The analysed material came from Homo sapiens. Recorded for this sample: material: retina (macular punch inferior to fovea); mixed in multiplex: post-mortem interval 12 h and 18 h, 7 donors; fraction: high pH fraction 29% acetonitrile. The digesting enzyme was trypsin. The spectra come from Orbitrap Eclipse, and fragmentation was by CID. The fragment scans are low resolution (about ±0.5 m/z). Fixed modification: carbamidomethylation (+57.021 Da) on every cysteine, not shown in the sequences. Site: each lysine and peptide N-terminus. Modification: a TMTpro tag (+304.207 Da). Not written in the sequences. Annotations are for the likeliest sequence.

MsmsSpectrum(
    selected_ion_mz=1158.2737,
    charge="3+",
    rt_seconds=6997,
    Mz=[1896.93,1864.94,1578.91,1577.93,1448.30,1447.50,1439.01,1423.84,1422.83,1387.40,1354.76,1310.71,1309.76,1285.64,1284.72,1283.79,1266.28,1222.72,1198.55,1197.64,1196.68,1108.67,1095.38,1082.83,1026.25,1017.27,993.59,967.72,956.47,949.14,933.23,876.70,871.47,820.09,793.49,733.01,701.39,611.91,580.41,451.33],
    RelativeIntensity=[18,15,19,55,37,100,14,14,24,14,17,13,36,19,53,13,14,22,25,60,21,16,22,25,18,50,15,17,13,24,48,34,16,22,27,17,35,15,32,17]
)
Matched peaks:
451.33,y(1) +K
580.41,y(2) +E
793.49,y(4) +NV
993.59,y(6) +SL
1108.67,y(7) +D
1222.72,y(8) +N
611.91,y(8)^2+
1309.76,y(9) +S
1422.83,y(10) +I
1095.38,y(17)^2+
956.47,b(5)
1197.64,b(7) +QL
820.09,b(11)^2+
876.70,b(12)^2+ +L
1864.94,b(13) +I
933.23,b(13)^2+
1026.25,b(15)^2+ +SV
1082.83,b(16)^2+ +I
1447.50,b(23)^2+
967.72,b(14)-18^2+
1017.27,b(15)-18^2+
1198.55,b(7) isotope
1310.71,y(9) isotope
1423.84,y(10) isotope
Hits:
#1 EEDFMQLSPQELISVISNDSLNVEK, 99%
Mods: only the fixed ones
Elemental formula: C139[13C]14H248N32[15N]4O52S
Share of listed intensity explained: 64%